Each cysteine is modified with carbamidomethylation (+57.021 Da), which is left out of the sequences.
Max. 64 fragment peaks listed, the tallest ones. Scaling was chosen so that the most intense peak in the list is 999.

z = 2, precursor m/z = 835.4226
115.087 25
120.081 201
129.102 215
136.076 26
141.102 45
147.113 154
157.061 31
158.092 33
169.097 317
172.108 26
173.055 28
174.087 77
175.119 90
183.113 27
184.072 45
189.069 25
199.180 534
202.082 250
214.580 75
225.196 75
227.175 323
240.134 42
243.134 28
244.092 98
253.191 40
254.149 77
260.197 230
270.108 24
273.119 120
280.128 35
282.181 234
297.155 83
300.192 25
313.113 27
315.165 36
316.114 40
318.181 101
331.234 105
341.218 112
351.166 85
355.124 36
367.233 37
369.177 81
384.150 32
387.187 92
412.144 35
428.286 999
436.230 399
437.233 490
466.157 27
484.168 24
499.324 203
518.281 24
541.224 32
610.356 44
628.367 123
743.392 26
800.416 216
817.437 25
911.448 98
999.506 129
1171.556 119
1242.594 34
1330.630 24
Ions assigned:
147.113	y1 +K
260.197	y2 +L
331.234	y3 +A
428.286	y4 +P
499.324	y5 +A
628.367	y6 +E
743.392	y7 +D
800.416	y8 +G
999.506	y10 +AQ
1171.556	y12 +GD
1242.594	y13 +A
227.175	b2 +LL
341.218	b3 +N
129.102	y1-H2O
610.356	y6-H2O
911.448	y9-NH3
199.180	a2
141.102	int. AP-CO
169.097	int. AP
173.055	int. GD
174.087	int. NS-CO
184.072	int. NS-H2O
202.082	int. NS
240.134	int. APA
244.092	int. AGD
273.119	int. NSA
282.181	int. PAL
297.155	int. LNS-H2O
315.165	int. LNS
316.114	int. DEA
369.177	int. EAPA
Match: LLNSAGDAQGDEAPALK [almost certain, 99%]
Precursor mass error: -0.7 ppm; Backbone bonds with an ion: 13 of 16; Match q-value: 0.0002; From protein: Endoplasmic reticulum transmembrane helix translocase (SPF1, P39986); Position in protein: 938-954; Organism: Saccharomyces cerevisiae; Neutral mass: 1668.831 Da; Residues the ladder does not order: G6-D7, A8-Q9

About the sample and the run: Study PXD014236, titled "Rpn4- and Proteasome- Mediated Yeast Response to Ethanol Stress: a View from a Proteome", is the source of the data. Derived from Saccharomyces cerevisiae. Baker's yeast strains (wild type, RPN4 deletion, and reduced-proteasome PRE1 promoter mutant) were exposed briefly to ethanol. The proteomes were compared to see how the ubiquitin-proteasome system and Rpn4 shape the ethanol stress response. Conditions of this sample: medium: YPD. Cleaved with trypsin. Instrument for these spectra: Q Exactive HF.